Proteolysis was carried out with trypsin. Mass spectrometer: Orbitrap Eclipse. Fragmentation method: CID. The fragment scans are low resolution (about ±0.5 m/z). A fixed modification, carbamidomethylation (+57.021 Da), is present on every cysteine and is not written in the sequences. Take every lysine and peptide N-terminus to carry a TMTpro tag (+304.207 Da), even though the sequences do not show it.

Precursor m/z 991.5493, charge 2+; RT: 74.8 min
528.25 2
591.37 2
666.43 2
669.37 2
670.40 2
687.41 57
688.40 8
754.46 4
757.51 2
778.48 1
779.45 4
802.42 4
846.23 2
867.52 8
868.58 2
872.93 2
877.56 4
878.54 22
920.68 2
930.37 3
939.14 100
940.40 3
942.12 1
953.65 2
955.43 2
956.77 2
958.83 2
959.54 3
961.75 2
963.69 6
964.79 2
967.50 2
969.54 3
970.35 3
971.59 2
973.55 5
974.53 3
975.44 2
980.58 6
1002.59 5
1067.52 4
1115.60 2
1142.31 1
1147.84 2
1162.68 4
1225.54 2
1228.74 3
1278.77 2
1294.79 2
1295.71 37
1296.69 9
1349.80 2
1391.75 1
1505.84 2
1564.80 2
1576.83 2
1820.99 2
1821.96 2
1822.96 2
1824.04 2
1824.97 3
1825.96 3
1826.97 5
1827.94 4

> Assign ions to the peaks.
y6 at 687.41 | y7 +D at 802.42 | y9 +SI at 1002.59 | y10 +I at 1115.60 | y11 +L at 1228.74 | y14 +ANY at 1576.83 | b3 +TAN at 591.37 | b4 +Y at 754.46 | b5 +L at 867.52 | b6 +I at 980.58 | b7 +S at 1067.52 | b9 +ID at 1295.71 | b6-NH3 at 963.69 | b8-H2O at 1162.68 | b9-NH3 at 1278.77 | y6 M+1 at 688.40 | b5 M+1 at 868.58 | b6-NH3 M+1 at 964.79 | b9 M+1 at 1296.69

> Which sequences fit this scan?
TANYLISIDPTNLSR (confidence 0.99)

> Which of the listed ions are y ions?
y6, y7, y9, y10, y11 and y14.

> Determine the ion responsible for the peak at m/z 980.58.
The ion b6 accounts for m/z 980.58: the first 6 residues (TANYLI), charge 1+.

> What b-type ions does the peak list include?
b3, b4, b5, b6, b7 and b9.